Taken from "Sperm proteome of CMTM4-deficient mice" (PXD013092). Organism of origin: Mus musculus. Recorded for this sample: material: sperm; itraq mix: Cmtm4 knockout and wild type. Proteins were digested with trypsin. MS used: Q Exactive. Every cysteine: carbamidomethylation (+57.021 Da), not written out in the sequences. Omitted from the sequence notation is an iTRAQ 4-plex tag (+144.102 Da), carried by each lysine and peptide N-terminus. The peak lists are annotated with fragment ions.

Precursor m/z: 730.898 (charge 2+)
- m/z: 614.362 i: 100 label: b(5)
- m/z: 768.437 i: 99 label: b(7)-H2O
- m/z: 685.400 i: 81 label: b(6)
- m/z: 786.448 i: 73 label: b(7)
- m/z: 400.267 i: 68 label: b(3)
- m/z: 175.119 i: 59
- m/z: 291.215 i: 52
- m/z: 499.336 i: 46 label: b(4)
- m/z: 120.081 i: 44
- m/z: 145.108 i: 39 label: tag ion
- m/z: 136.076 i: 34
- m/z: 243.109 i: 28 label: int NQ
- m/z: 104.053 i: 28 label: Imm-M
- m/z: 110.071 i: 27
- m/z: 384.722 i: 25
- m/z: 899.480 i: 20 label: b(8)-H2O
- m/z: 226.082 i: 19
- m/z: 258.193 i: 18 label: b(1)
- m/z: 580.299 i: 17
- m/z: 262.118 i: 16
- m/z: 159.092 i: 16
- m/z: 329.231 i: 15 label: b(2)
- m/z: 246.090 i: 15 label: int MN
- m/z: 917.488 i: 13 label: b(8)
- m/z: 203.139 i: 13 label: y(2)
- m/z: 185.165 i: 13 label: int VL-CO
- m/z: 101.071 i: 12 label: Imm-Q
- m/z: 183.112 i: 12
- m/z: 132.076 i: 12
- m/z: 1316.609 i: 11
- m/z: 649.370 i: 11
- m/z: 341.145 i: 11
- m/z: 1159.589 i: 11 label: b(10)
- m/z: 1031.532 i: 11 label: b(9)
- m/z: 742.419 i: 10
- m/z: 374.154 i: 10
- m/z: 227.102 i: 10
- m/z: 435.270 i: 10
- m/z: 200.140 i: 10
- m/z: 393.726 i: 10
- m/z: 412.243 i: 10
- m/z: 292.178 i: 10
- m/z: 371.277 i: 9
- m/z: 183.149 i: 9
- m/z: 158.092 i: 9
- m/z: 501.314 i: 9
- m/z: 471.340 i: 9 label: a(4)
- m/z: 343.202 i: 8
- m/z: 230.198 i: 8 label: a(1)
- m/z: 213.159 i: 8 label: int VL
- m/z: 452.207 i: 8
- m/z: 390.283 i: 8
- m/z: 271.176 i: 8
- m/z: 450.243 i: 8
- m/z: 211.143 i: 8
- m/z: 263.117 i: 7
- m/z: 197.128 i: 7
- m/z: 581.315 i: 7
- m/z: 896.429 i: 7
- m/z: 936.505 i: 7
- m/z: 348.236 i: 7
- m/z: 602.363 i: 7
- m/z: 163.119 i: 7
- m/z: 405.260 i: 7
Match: LAAVDATMNQVLA, probability 99%
PTMs: only the fixed ones
Theoretical neutral mass: 1459.7826 Da
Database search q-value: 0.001
Source protein: Protein disulfide-isomerase A6 (Pdia6, Q3TML0)
Position in protein: 222-234
Species: Mus musculus
Measured neutral mass: 1459.781 Da
Specificity: one end was not made by the enzyme